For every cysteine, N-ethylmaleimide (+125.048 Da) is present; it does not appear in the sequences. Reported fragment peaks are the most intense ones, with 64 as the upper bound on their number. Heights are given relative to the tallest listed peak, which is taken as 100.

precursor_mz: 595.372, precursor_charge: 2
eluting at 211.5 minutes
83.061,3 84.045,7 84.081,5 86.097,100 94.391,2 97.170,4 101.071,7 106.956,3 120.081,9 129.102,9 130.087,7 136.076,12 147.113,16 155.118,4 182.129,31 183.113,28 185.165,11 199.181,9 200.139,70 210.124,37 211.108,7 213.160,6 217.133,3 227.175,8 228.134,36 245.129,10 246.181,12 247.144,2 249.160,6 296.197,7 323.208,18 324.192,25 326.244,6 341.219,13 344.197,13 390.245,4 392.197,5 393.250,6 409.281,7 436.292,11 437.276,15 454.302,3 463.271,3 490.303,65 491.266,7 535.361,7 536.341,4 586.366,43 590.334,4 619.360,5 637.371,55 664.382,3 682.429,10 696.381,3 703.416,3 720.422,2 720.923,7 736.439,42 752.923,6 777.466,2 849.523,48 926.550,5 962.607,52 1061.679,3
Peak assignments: 84.045 -> immonium Q-NH3 | 84.081 -> immonium K-NH3 | 86.097 -> immonium L/I | 101.071 -> a1 | 120.081 -> immonium F | 129.102 -> y1-H2O | 130.087 -> y1-NH3 | 147.113 -> y1 | 185.165 -> internal-VI-CO | 199.181 -> internal-IL-CO | 200.139 -> a2 | 210.124 -> b2-H2O | 211.108 -> b2-NH3 | 213.160 -> internal-VI | 217.133 -> internal-FP-CO | 227.175 -> internal-IL | 228.134 -> b2 | 245.129 -> internal-FP | 246.181 -> y2 | 247.144 -> internal-VF | 323.208 -> b3-H2O | 324.192 -> b3-NH3 | 326.244 -> internal-VIL | 341.219 -> b3 | 344.197 -> internal-VFP | 392.197 -> internal-FPF | 393.250 -> y3 | 436.292 -> b4-H2O | 437.276 -> b4-NH3 | 454.302 -> b4 | 490.303 -> y4 | 491.266 -> internal-VFPF | 535.361 -> b5-H2O | 536.341 -> b5-NH3 | 586.366 -> precursor-H2O²⁺ | 637.371 -> y5 | 682.429 -> b6-H2O | 736.439 -> y6 | 849.523 -> y7 | 926.550 -> b8-H2O | 962.607 -> y8 | 1061.679 -> y9
Leading candidate: QVILVFPFVK
Chance of being right: 99%
Calculated mass: 1188.7271 Da
Bonds covered: 9 of 9
Measured neutral mass: 1188.729 Da
Stretches of unproven order: none

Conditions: Material from Drosophila melanogaster was analysed. Sample details: strain: S2R+; material: cells; genotype: control knockdown (lacZ dsRNA). The digestion used trypsin. Instrument: Q Exactive Plus, HCD.